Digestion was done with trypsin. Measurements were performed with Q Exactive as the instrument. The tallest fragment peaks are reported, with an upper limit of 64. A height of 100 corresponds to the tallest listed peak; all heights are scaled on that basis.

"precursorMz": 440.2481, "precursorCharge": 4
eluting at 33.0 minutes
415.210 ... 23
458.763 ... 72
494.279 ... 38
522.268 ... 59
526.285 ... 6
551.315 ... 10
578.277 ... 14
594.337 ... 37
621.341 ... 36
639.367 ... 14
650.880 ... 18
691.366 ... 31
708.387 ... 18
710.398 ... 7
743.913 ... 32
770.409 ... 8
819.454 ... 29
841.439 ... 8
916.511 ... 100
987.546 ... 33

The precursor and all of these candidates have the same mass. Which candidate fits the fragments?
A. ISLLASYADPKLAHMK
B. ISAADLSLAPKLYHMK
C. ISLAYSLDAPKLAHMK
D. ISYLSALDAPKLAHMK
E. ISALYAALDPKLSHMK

B. Ion matches (b and y): 3 for A, 12 for B, 2 for C, 2 for D and 3 for E.

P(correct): 0.99
Fragment annotation: y3 (415.210), y7²⁺ (458.763), y8²⁺ (494.279), y4 (578.277), y10²⁺ (594.337), int PKLYH (639.367), y11²⁺ (650.880), y5 (691.366), y12²⁺ (708.387), y13²⁺ (743.913), int PKLYHM (770.409), y6 (819.454), y7 (916.511), y8 (987.546)